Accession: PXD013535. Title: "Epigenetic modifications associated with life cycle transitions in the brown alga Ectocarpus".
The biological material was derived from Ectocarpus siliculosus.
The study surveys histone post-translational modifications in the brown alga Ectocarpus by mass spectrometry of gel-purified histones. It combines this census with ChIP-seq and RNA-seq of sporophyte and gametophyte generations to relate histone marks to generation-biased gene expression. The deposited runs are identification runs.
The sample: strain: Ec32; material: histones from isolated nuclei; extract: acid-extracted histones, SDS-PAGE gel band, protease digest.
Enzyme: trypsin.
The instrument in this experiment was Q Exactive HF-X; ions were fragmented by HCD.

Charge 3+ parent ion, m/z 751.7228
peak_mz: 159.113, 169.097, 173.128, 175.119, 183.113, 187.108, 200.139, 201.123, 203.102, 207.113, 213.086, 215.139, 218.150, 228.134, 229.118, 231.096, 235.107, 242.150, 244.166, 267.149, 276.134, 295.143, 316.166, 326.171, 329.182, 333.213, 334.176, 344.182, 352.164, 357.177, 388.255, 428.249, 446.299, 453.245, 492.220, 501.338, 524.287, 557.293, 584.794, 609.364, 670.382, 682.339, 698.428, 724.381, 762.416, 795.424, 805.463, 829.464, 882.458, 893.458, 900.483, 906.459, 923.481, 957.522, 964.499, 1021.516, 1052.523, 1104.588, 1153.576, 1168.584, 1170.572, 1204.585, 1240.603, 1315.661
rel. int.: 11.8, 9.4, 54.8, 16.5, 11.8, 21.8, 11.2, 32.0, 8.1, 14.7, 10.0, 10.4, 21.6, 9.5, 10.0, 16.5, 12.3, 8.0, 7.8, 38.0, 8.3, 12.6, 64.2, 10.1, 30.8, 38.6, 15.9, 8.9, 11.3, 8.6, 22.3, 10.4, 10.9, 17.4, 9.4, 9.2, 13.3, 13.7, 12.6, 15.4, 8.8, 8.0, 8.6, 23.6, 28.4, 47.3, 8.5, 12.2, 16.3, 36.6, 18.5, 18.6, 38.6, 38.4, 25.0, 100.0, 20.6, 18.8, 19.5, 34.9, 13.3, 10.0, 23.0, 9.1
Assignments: 333.21 -> y3 +SVK | 446.30 -> y4 +I | 609.36 -> y5 +Y | 724.38 -> y6 +D | 795.42 -> y7 +A | 923.48 -> y8 +Q | 1052.52 -> y9 +E | 1153.58 -> y10 +T | 1240.60 -> y11 +S | 201.12 -> b2 +SL | 329.18 -> b3 +Q | 428.25 -> b4 +V | 557.29 -> b5 +E | 670.38 -> b6 +L | 215.14 -> y4-17(2+) | 906.46 -> y8-17 | 453.25 -> y8-18(2+) | 183.11 -> b2-18 | 882.46 -> b8-18 | 173.13 -> a2 | 326.17 -> int. ELT-18 | 344.18 -> int. ELT | 357.18 -> int. QVE
Matches:
- SLQVELTELSTEQADYISVK (99%)
Mods: none
Elemental formula: C98H161N23O37
Theoretical neutral mass: 2252.1424 Da
Mass error: +1.9 ppm
Intensity explained: 39%
Cleavages seen: 14 of 19
Protein: Adenosylhomocysteinase (SAH1, D7G8Q4)
Position in protein: 448-467
Order taken from the database: S1-L2, T7-L9, S18-K20
Further peaks fit a co-eluting peptide: VSFFGAMNM(ox)LGLAK/2 at m/z 751.38, with 187.11 -> b2 | 218.15 -> y2 | 334.18 -> b3 | 388.26 -> y4 | 501.34 -> y5 | 762.42 -> y7 | 893.46 -> y8 | 964.50 -> y9 | 1021.52 -> y10 | 1168.58 -> y11 | 1315.66 -> y12